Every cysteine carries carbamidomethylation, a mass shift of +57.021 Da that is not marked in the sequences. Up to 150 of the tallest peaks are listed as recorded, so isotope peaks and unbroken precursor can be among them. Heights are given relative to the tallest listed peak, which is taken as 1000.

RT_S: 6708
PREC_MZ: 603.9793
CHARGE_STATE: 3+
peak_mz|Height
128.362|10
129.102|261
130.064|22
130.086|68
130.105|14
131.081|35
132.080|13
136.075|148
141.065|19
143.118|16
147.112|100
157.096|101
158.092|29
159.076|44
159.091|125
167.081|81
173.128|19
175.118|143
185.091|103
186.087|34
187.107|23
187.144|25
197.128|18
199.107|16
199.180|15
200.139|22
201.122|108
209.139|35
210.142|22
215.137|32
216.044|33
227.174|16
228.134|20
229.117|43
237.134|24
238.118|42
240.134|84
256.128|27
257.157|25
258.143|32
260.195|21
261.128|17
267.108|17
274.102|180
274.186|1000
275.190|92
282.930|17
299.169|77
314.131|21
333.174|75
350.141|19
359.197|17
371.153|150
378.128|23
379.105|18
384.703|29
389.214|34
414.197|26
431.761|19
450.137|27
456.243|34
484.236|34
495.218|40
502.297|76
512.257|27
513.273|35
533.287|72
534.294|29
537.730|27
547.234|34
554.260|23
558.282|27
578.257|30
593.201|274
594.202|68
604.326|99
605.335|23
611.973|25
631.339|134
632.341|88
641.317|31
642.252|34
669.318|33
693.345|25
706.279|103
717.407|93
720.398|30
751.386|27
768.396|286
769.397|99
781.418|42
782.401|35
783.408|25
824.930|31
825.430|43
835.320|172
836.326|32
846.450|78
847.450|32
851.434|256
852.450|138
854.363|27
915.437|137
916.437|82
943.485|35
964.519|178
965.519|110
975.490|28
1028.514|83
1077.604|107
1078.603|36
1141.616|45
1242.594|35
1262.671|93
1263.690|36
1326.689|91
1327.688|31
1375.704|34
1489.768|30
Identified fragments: 175.118 (y1); 274.186 (y2); 389.214 (y3); 502.297 (y4); 631.339 (y5); 768.396 (y6); 384.703 (y6++); 915.437 (y7); 1028.514 (y8); 1326.689 (y11); 185.091 (b2); 256.128 (b3); 371.153 (b4); 484.236 (b5); 669.318 (b7); 782.401 (b8); 158.092 (y1-NH3); 257.157 (y2-NH3); 851.434 (y7-CH4SO); 964.519 (y8-CH4SO); 1077.604 (y9-CH4SO); 167.081 (b2-H2O); 238.118 (b3-H2O); 157.096 (a2); 228.134 (a3); 456.243 (a5); 274.102 (internal SAD); 299.169 (internal LGQ); 414.197 (internal DLGQ); 495.218 (internal HEID); 275.190 (y2 isotope); 632.341 (y5 isotope); 769.397 (y6 isotope); 783.408 (b8 isotope); 916.437 (y7 isotope); 965.519 (y8-CH4SO isotope); 1078.603 (y9-CH4SO isotope); 1327.688 (y11 isotope)
Shortlist:
1) PSADLGQLIM(+15.99)HEIDVR 0.99
PTMs: oxidation on M10; Formula: C77H128N22O26S; Intensity explained: 52%; Species: Mytilus edulis; Precursor neutral mass: 1808.916 Da

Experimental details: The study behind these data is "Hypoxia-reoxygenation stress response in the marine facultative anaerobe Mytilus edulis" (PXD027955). The sample comes from Mytilus edulis. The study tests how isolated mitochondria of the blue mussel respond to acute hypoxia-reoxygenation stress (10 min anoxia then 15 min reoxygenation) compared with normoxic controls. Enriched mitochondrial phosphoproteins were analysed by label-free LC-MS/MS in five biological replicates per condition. Experimental condition: material: digestive gland mitochondria; extract: phosphoprotein enrichment; treatment: normoxic control. enzyme=trypsin. The instrument was Q Exactive.